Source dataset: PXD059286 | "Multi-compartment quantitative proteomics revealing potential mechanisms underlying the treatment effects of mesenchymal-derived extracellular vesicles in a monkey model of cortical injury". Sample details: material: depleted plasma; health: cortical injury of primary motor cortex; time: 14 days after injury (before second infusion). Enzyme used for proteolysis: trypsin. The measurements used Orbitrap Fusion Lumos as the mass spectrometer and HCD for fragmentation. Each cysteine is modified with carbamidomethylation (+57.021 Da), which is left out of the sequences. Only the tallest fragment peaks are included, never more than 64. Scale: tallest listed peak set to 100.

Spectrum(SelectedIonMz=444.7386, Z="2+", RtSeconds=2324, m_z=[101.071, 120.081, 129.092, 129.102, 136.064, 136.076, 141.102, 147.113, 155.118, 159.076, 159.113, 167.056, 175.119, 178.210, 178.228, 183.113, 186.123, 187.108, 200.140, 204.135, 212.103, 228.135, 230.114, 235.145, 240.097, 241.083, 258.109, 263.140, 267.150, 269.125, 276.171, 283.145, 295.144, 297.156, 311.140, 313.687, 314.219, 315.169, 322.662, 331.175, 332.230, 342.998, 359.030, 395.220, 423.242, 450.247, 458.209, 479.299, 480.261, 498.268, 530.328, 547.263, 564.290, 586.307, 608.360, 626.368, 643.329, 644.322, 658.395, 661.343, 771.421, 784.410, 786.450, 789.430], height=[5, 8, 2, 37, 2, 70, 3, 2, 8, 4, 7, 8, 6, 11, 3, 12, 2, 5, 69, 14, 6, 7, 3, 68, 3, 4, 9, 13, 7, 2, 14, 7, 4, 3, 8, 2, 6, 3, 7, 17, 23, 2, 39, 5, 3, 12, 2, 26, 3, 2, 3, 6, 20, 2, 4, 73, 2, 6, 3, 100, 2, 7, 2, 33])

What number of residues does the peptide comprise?
Number of residues: 8.

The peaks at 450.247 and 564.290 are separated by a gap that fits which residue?
The match is asparagine (N): gap 114.043, residue mass 114.043.

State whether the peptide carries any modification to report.
No modifications to list.

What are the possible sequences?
{"NLPNGAFR": "90%"}

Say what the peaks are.
F immonium at 120.081; y1 at 175.119; a2 at 200.140; b2 at 228.135; int PNG at 269.125; y6-NH3^2 at 322.662; y6^2 at 331.175; y4 at 450.247; y5-NH3 at 547.263; y5 at 564.290; y6-NH3 at 644.322; y6 at 661.343
Likely co-fragmented peptide: VYFFKGK, charge 2, m/z 444.75; its peaks: y1 at 147.113; y2 at 204.135; b2 at 263.140; y3 at 332.230; y4 at 479.299; y5 at 626.368; y6 at 789.430